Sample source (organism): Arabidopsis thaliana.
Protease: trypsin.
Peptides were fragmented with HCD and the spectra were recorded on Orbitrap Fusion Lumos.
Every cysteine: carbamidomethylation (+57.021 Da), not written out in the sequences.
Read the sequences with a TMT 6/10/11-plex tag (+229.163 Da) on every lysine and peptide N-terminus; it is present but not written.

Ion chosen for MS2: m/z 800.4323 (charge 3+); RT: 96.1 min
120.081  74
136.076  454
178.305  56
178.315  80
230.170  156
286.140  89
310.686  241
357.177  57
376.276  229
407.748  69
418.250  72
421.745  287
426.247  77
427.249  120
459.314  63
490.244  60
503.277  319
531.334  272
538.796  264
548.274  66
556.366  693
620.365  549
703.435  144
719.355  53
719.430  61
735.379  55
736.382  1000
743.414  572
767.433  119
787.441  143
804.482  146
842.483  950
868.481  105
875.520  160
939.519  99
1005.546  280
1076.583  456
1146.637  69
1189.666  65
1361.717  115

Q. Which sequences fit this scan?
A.
1) TSLPDVYAIGDVATFPM(+15.99)K, probability 0.90

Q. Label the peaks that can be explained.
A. 376.276: y1 | 620.365: y3 | 310.686: y3 2+ | 767.433: y4 | 868.481: y5 | 939.519: y6 | 418.250: b2 | 531.334: b3 | 743.414: b5 | 842.483: b6 | 1005.546: b7 | 1076.583: b8 | 1189.666: b9 | 1361.717: b11 | 459.314: y2-CH4SO | 556.366: y3-CH4SO | 703.435: y4-CH4SO | 804.482: y5-CH4SO | 875.520: y6-CH4SO | 1146.637: y9-CH4SO | 286.140: internal-IGD | 357.177: internal-AIGD | 120.081: immonium F | 136.076: immonium Y | 230.170: cleaved tag

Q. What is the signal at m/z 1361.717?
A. m/z 1361.717, ion b11, the first 11 residues (TSLPDVYAIGD), charge 1+.

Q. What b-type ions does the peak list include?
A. b2, b3, b5, b6, b7, b8, b9 and b11.